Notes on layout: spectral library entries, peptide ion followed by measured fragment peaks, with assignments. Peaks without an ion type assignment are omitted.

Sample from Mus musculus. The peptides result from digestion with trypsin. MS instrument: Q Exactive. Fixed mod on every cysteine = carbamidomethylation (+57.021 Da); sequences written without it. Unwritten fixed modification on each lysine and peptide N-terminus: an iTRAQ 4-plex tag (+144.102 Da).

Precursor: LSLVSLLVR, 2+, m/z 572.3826
peak(886.572, 1.00) y8;
peak(175.119, 0.33) y1;
peak(686.456, 0.33) y6;
peak(587.389, 0.27) y5;
peak(145.108, 0.21) intact tag;
peak(799.541, 0.19) y7;
peak(458.309, 0.17) b3;
peak(557.380, 0.16) b4;
peak(644.413, 0.13) b5;
peak(626.399, 0.11) b5-H2O;
peak(370.245, 0.11) y3-NH3;
peak(345.226, 0.11) b2;
peak(739.486, 0.11) b6-H2O;
peak(430.313, 0.10) a3;
peak(258.194, 0.09) b1;
peak(230.200, 0.09) a1;
peak(257.160, 0.08) y2-NH3;
peak(757.496, 0.07) b6;
peak(158.092, 0.06) y1-NH3;
peak(440.298, 0.06) b3-H2O;
peak(563.376, 0.06) p-H2O++;
peak(500.356, 0.06) y4;
peak(870.577, 0.04) b7;
peak(314.208, 0.04) int SLL;
peak(387.272, 0.04) y3;
peak(868.566, 0.03) y8-H2O;
peak(201.123, 0.03) int SL;
peak(282.181, 0.03) int SLV-H2O;
peak(274.188, 0.03) y2;
peak(413.277, 0.03) int LVSL;
peak(300.192, 0.03) int SLV
Confidence in the match: 0.99

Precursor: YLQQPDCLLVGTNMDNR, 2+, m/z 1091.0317
peak(289.161, 1.00) y2;
peak(308.172, 0.79) b1;
peak(549.315, 0.52) b3;
peak(145.108, 0.46) intact tag;
peak(421.257, 0.32) b2;
peak(272.135, 0.30) y2-NH3;
peak(373.117, 0.25) int PDC;
peak(677.373, 0.23) b4;
peak(807.340, 0.23) y7;
peak(1504.683, 0.23) y13;
peak(1292.610, 0.22) y11;
peak(521.320, 0.21) a3;
peak(280.177, 0.19) a1;
peak(486.201, 0.19) int PDCL;
peak(175.119, 0.18) y1;
peak(599.286, 0.15) int PDCLL;
peak(906.406, 0.12) y8;
peak(387.205, 0.10) int CLL;
peak(213.087, 0.09) int PD;
peak(1019.489, 0.09) y9;
peak(274.122, 0.08) int CL;
peak(255.108, 0.08) int GTN-H2O;
peak(632.244, 0.08) y5-NH3;
peak(750.317, 0.07) y6;
peak(158.092, 0.06) y1-NH3;
peak(404.189, 0.06) y3;
peak(649.268, 0.06) y5;
peak(387.162, 0.05) y3-NH3;
peak(1132.576, 0.05) y10;
peak(393.263, 0.04) a2;
peak(649.379, 0.04) a4;
peak(469.201, 0.04) int QQPD;
peak(790.312, 0.04) y7-NH3;
peak(133.043, 0.04) imm(C(cam));
peak(273.119, 0.04) int GTN;
peak(242.149, 0.03) int LQ;
peak(271.150, 0.03) y2-H2O;
peak(1275.580, 0.03) y11-NH3;
peak(1615.710, 0.03) y14-NH3;
peak(216.098, 0.03) int TN;
peak(246.127, 0.03) int CL-CO;
peak(112.087, 0.03) imm(R-NH3);
peak(535.227, 0.03) y4;
peak(341.145, 0.03) int QPD;
peak(101.071, 0.03) imm(Q)
Confidence in the match: 0.99

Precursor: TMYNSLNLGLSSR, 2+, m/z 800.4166
peak(175.119, 1.00) y1;
peak(246.156, 0.99) b1;
peak(1060.576, 0.93) y10;
peak(218.162, 0.92) a1;
peak(145.109, 0.91) intact tag;
peak(1223.636, 0.69) y11;
peak(946.532, 0.61) y9;
peak(1354.679, 0.59) y12;
peak(377.198, 0.47) b2;
peak(746.415, 0.40) y7;
peak(136.076, 0.38) imm(Y);
peak(519.288, 0.37) y5;
peak(512.264, 0.34) a3;
peak(723.325, 0.25) b5-H2O;
peak(654.306, 0.24) b4;
peak(968.467, 0.23) b7;
peak(632.371, 0.23) y6;
peak(729.388, 0.23) y7-NH3;
peak(158.092, 0.22) y1-NH3;
peak(540.262, 0.21) b3;
peak(285.156, 0.21) int NLG;
peak(349.182, 0.19) y3;
peak(859.499, 0.18) y8;
peak(502.264, 0.18) y5-NH3;
peak(741.336, 0.17) b5;
peak(1043.550, 0.16) y10-NH3;
peak(262.151, 0.15) y2;
peak(228.134, 0.15) int LN;
peak(615.347, 0.14) y6-NH3;
peak(349.205, 0.14) a2;
peak(332.156, 0.14) y3-NH3;
peak(315.166, 0.12) int NSL;
peak(245.124, 0.12) y2-NH3;
peak(791.909, 0.12) p-NH3++;
peak(398.238, 0.11) int LNLG;
peak(112.087, 0.11) imm(R-NH3)
Confidence in the match: 0.99

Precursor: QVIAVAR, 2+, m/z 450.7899
peak(175.119, 1.00) y1;
peak(628.414, 0.78) y6;
peak(273.168, 0.57) b1;
peak(529.346, 0.47) y5;
peak(145.108, 0.46) intact tag;
peak(556.358, 0.44) b4;
peak(229.129, 0.32) y2-NH3;
peak(416.261, 0.31) y4;
peak(372.237, 0.31) b2;
peak(284.197, 0.30) int VIA;
peak(485.321, 0.29) b3;
peak(158.092, 0.26) y1-NH3;
peak(442.278, 0.20) p-NH3++;
peak(245.173, 0.18) a1;
peak(246.156, 0.13) y2;
peak(539.331, 0.13) b4-NH3;
peak(328.198, 0.11) y3-NH3;
peak(213.160, 0.11) int VI;
peak(185.128, 0.09) int IA;
peak(345.224, 0.09) y3;
peak(171.113, 0.09) int AV;
peak(399.235, 0.09) y4-NH3;
peak(112.087, 0.08) imm(R-NH3);
peak(185.165, 0.07) int VI-CO;
peak(344.242, 0.07) a2;
peak(512.320, 0.07) y5-NH3;
peak(655.427, 0.07) b5;
peak(638.400, 0.06) b5-NH3;
peak(143.118, 0.06) int AV-CO;
peak(457.326, 0.05) a3;
peak(242.150, 0.05) int AVA;
peak(157.108, 0.04) y1-H2O;
peak(383.265, 0.04) int VIAV;
peak(355.233, 0.04) int IAVA
Confidence in the match: 0.99

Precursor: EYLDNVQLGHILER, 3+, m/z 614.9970
peak(779.370, 1.00) b5;
peak(665.327, 0.78) b4;
peak(724.411, 0.69) y6;
peak(837.495, 0.47) y7;
peak(550.300, 0.34) b3;
peak(530.331, 0.33) y4;
peak(175.119, 0.32) y1;
peak(437.215, 0.31) b2;
peak(308.172, 0.26) int LGH;
peak(878.439, 0.25) b6;
peak(417.245, 0.25) y3;
peak(965.554, 0.25) y8;
peak(110.071, 0.24) imm(H);
peak(274.152, 0.20) b1;
peak(195.088, 0.19) int GH;
peak(667.389, 0.19) y5;
peak(948.528, 0.16) y8-NH3;
peak(334.198, 0.13) y5++;
peak(101.071, 0.11) imm(Q);
peak(522.305, 0.10) a3;
peak(751.376, 0.09) a5;
peak(421.256, 0.09) int LGHI;
peak(246.157, 0.08) a1;
peak(136.076, 0.08) imm(Y);
peak(145.109, 0.08) intact tag;
peak(1006.498, 0.08) b7;
peak(304.162, 0.07) y2;
peak(419.204, 0.07) b2-H2O;
peak(223.156, 0.07) int HI-CO;
peak(167.093, 0.07) int GH-CO;
peak(251.150, 0.06) int HI;
peak(362.709, 0.06) y6++;
peak(762.345, 0.06) b5-NH3;
peak(230.077, 0.06) int DN;
peak(850.444, 0.06) a6;
peak(474.768, 0.05) y8-NH3++;
peak(532.289, 0.05) b3-H2O;
peak(761.359, 0.04) b5-H2O;
peak(707.386, 0.04) y6-NH3;
peak(287.135, 0.04) y2-NH3;
peak(400.219, 0.03) y3-NH3;
peak(947.543, 0.03) y8-H2O;
peak(474.275, 0.03) y8-H2O++;
peak(158.093, 0.03) y1-NH3;
peak(409.220, 0.03) a2;
peak(228.134, 0.03) int VQ
Confidence in the match: 0.99